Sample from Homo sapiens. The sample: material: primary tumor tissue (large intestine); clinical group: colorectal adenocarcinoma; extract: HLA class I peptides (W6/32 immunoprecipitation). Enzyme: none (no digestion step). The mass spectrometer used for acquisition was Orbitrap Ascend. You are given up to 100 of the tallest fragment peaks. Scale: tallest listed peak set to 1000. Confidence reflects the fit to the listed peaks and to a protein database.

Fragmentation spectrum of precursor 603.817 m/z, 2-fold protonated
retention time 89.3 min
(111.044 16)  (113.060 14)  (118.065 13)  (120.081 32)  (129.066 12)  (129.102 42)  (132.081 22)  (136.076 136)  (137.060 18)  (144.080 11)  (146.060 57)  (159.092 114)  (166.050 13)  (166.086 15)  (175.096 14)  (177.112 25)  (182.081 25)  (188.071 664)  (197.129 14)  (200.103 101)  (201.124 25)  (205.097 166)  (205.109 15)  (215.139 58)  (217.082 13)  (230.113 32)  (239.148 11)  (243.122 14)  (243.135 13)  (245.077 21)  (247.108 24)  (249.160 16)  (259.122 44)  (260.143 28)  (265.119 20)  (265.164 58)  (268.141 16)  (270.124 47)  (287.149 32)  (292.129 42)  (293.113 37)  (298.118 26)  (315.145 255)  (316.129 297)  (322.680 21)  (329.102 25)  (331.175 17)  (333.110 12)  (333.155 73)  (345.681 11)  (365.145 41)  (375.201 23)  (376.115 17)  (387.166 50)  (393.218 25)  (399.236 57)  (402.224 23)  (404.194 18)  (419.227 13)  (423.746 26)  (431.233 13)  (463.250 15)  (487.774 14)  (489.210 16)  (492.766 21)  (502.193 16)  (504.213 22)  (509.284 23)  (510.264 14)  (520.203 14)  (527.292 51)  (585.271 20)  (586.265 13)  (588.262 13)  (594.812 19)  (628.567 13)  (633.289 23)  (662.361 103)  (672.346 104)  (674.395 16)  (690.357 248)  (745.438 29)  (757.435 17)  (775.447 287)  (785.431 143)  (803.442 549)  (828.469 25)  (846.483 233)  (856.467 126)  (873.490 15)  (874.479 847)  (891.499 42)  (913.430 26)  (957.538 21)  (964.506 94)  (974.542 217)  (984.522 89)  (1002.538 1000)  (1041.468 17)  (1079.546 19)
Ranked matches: {"EIRQYLAQW": "confident"}
Formula: C56H83N15O15
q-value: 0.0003
Order not fixed by the main ion series: E1-I2
Matched peaks: 136.076 imm(Y), 159.092 imm(W), 200.103 int AQ, 205.097 y1, 215.139 a2, 243.135 b2, 292.129 int QY, 315.145 y2-H2O, 316.129 y2-NH3, 333.155 y2, 345.681 b5^2, 387.166 y3-NH3, 393.218 b6-H2O^2, 399.236 b3, 402.224 b6^2, 404.194 y3, 492.766 b8-H2O^2, 509.284 b4-H2O, 510.264 b4-NH3, 527.292 b4, 594.812 precursor-H2O^2, 662.361 a5, 672.346 b5-H2O, 690.357 b5, 775.447 a6, 785.431 b6-H2O, 803.442 b6, 846.483 a7, 856.467 b7-H2O, 874.479 b7, 964.506 y7, 974.542 a8, 984.522 b8-H2O, 1002.538 b8